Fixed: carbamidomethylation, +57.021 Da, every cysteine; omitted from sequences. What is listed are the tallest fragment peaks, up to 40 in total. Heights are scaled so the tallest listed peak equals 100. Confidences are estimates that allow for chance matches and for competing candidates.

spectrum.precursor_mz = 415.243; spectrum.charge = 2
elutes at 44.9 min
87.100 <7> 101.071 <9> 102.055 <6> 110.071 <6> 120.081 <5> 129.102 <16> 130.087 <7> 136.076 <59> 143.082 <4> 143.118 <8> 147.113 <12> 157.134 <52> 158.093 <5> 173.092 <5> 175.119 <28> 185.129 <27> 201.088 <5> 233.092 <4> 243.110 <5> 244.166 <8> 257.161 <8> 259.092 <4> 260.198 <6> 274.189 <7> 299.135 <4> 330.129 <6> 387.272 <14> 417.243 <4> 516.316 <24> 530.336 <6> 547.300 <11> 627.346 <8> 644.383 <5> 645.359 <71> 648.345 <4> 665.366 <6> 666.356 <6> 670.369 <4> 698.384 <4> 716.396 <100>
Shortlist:
1. IAEEIVR (0.99)
Mods: none
Formula: C36H64N10O12
Theoretical neutral mass: 828.4705 Da
Share of listed intensity explained: 64%
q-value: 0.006
Organism: Bombyx mori
Order not fixed by the main ion series: none
Ions assigned:
E immonium	102.055
a2	157.134
y1-NH3	158.093
internal-AE-CO	173.092
y1	175.119
b2	185.129
internal-AE	201.088
y2-NH3	257.161
internal-EE	259.092
y2	274.189
internal-AEE	330.129
y3	387.272
y4	516.316
y5-H2O	627.346
y5	645.359
y6-H2O	698.384
y6	716.396

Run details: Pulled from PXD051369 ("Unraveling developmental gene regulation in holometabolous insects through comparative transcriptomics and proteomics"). The biological source of the sample is Bombyx mori. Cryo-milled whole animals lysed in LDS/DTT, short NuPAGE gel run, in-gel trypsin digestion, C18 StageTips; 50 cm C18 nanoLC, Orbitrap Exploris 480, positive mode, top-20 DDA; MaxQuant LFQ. The sample: material: whole animal; time: pupa, day 3 post-pupation; stage: pupa. Cleaved with trypsin. The instrument was Orbitrap Exploris 480, and the fragmentation method was HCD.